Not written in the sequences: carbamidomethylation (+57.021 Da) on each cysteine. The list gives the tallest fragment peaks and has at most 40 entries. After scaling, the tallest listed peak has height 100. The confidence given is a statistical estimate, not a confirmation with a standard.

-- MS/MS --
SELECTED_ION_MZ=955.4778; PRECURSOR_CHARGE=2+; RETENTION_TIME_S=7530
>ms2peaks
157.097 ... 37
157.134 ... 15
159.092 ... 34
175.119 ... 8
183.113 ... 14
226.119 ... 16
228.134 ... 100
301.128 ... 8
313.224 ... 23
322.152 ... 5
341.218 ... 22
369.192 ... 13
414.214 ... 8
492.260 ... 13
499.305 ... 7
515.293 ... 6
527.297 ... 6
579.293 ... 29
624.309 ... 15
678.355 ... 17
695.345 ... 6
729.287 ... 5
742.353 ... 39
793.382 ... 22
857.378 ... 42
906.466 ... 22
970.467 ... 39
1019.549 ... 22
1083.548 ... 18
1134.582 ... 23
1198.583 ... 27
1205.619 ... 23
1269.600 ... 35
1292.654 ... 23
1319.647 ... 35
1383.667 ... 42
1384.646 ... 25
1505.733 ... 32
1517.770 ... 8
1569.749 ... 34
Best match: GVAIWNADLLDYSGLM[+15.9949]R, confident
PTMs: oxidation on M16
Formula: C85H132N22O26S
Calculated mass: 1908.9404 Da
Error: +0.3 ppm
Bonds covered: 14 of 16
Taxon: Nematostella vectensis
Residues whose order the peaks leave open: G1-V2, G14-L15
Identified fragments: {"b2": 157.097, "imm W": 159.092, "y1": 175.119, "b3": 228.134, "internal WN": 301.128, "a4": 313.224, "y2": 322.152, "b4": 341.218, "internal IWN": 414.214, "y4": 492.260, "a5": 499.305, "y5-CH4SO": 515.293, "b5": 527.297, "y5": 579.293, "b6-NH3": 624.309, "y6-CH4SO": 678.355, "b7-NH3": 695.345, "y6": 742.353, "y7-CH4SO": 793.382, "y7": 857.378, "y8-CH4SO": 906.466, "y8": 970.467, "y9-CH4SO": 1019.549, "y9": 1083.548, "y10-CH4SO": 1134.582, "y10": 1198.583, "y11-CH4SO": 1205.619, "y11": 1269.600, "y12": 1383.667, "y13-CH4SO": 1505.733, "y13": 1569.749}

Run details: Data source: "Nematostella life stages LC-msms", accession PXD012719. Sample from Nematostella vectensis. The protease here was trypsin. Peptides were fragmented with HCD and the spectra were recorded on Q Exactive.